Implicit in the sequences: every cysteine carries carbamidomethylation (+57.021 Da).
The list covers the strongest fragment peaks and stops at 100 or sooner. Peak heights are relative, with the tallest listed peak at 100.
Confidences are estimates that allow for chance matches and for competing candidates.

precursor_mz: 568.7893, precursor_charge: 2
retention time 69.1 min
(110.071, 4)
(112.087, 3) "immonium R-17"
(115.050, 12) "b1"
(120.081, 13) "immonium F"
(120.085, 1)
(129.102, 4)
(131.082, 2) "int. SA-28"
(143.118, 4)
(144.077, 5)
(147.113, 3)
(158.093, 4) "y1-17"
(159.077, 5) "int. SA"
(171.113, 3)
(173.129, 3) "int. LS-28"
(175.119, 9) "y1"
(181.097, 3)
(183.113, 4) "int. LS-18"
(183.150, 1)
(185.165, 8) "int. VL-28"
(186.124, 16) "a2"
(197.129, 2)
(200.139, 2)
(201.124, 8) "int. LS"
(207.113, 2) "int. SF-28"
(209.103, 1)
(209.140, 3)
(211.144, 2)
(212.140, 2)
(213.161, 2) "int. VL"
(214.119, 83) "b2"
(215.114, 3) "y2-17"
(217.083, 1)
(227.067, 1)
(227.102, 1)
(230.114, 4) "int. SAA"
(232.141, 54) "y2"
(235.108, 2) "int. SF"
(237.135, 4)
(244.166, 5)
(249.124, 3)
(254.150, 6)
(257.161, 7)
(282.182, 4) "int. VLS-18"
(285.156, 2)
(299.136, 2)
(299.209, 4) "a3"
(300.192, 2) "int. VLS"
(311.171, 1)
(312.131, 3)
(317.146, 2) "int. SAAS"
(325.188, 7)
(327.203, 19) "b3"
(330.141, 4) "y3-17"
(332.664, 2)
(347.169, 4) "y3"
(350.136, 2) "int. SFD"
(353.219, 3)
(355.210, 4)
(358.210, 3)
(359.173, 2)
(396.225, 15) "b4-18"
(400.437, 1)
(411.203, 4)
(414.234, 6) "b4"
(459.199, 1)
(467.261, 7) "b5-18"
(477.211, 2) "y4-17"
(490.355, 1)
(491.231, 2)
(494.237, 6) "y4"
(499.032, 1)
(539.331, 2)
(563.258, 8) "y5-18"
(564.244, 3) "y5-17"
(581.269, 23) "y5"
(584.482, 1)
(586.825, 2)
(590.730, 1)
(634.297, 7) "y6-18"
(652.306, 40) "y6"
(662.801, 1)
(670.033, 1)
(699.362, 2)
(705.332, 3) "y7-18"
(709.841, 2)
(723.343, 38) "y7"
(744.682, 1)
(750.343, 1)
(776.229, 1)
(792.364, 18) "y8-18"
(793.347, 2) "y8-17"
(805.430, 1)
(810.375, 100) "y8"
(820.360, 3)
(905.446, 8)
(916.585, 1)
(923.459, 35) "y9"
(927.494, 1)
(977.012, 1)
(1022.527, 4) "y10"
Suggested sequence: [+43.0058]-AVLSAASFDGR (firm, 99%)
Calculated monoisotopic mass: 1135.5622 Da; Intensity explained: 81%; From protein: Protein transport protein Sec31A (SEC31A, O94979); Protein positions: 317-327; Protein's organism: Homo sapiens; Neutral mass: 1135.564 Da; Stretches of unproven order: none

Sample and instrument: Organism of origin: Homo sapiens. Experimental condition: clinical group: histologically normal; time: fetal; material: placenta; extract: basic reversed-phase peptide fractionation; method: basic reversed-phase fractionation, LTQ Orbitrap Elite; fraction: 09. MS2 fragmentation method: HCD.